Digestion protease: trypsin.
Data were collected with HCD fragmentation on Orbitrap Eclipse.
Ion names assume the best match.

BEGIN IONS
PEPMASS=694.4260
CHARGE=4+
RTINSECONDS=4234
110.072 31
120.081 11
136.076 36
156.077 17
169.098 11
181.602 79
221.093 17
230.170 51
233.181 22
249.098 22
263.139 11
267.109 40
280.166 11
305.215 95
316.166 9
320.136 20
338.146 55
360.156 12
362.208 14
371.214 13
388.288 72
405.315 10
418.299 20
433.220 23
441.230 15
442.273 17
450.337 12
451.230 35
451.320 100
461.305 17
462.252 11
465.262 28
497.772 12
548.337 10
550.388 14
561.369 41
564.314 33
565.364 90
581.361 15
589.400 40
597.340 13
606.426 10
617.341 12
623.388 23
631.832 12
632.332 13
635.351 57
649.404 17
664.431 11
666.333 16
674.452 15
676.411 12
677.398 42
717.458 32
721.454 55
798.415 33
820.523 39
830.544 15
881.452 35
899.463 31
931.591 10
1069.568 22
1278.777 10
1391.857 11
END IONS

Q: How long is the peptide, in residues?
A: Residue count: 20.

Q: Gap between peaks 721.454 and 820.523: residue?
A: Gap of 99.069 observed, consistent with residue mass 99.068 for valine (V).

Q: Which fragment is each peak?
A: y1 (451.320), y2 (565.364), y3 (664.431), y4 (721.454), y5 (820.523), b2 (267.109), b3 (338.146), b4 (451.230), b5 (564.314), b6 (635.351), b7 (798.415), b8 (899.463), b10 (1069.568), y2-NH3 (548.337), b2-H2O (249.098), b3-H2O (320.136), b4-H2O (433.220), b6-H2O (617.341), b8-H2O (881.452), b8-H2O^2 (441.230), b9-H2O^2 (497.772), internal K[TMTpro]Q (561.369), internal GVK[TMTpro] (589.400), internal K[TMTpro]QL (674.452), internal GVK[TMTpro]Q (717.458), Imm-H (110.072), Imm-Y (136.076), whole tag (305.215)

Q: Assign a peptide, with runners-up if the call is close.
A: EHALLAYTLGVK[TMTpro]QLIVGVNK[TMTpro]
Posterior probability: 0.99

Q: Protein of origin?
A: Elongation factor 1-alpha 1 (Eef1a1, P10126), residues 135 to 154; it is shared, with other genes numbering 1.

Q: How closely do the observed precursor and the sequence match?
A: The m/z calculates to 694.4252, so the error is +1.2 ppm.

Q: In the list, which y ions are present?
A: y1, y2, y3, y4 and y5.